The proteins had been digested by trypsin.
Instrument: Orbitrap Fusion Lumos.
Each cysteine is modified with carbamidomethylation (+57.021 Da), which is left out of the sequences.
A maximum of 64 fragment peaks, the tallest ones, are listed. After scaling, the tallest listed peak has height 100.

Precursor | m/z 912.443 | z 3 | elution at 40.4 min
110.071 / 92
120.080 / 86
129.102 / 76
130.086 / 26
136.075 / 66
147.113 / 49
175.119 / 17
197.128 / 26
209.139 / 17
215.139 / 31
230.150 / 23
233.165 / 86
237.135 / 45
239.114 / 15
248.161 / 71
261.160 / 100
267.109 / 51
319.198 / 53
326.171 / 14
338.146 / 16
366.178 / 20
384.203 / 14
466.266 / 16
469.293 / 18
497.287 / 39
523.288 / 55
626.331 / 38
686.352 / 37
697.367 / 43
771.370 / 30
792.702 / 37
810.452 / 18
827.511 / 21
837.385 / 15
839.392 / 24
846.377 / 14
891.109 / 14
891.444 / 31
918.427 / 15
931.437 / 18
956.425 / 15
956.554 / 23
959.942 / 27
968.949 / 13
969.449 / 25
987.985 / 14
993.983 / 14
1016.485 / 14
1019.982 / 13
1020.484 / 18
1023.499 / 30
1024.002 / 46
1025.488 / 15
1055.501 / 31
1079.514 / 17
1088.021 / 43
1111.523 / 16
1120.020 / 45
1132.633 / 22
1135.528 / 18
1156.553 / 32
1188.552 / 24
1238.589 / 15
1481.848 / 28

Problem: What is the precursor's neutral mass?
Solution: Mass (neutral) 2734.307 Da, computed as (m/z − 1.00728) × 3.

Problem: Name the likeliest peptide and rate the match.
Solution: LFVHEAIM[+15.9949]TGGRDDNYTLYGFATK
Match confidence: 99%

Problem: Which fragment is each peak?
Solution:
| m/z | ion |
|---|---|
| 147.113 | y1 |
| 248.161 | y2 |
| 319.198 | y3 |
| 466.266 | y4 |
| 523.288 | y5 |
| 686.352 | y6 |
| 839.392 | y15++ |
| 1019.982 | y18++ |
| 1055.501 | y19++ |
| 1120.020 | y20++ |
| 1188.552 | y21++ |
| 792.702 | y21+++ |
| 261.160 | b2 |
| 497.287 | b4 |
| 626.331 | b5 |
| 697.367 | b6 |
| 810.452 | b7 |
| 918.427 | b16++ |
| 968.949 | b17++ |
| 1025.488 | b18++ |
| 1135.528 | b20++ |
| 129.102 | y1-H2O |
| 130.086 | y1-NH3 |
| 230.150 | y2-H2O |
| 987.985 | y18-CH4SO++ |
| 1023.499 | y19-CH4SO++ |
| 1088.021 | y20-CH4SO++ |
| 1156.553 | y21-CH4SO++ |
| 959.942 | b17-H2O++ |
| 1016.485 | b18-H2O++ |
| 233.165 | a2 |
| 469.293 | a4 |
| 891.109 | p-CH4SO+++ |
| 197.128 | internal TL-H2O |
| 209.139 | internal VH-CO |
| 215.139 | internal TL |
| 237.135 | internal VH |
| 239.114 | internal HE-CO |
| 267.109 | internal HE |
| 338.146 | internal HEA |
| 366.178 | internal VHE |
| 384.203 | internal FVH |
| 110.071 | immonium H |
| 120.080 | immonium F |
| 136.075 | immonium Y |
| 891.444 | p-CH4SO+++ M+1 |
| 969.449 | b17++ M+1 |
| 1020.484 | y18++ M+1 |
| 1024.002 | y19-CH4SO++ M+1 |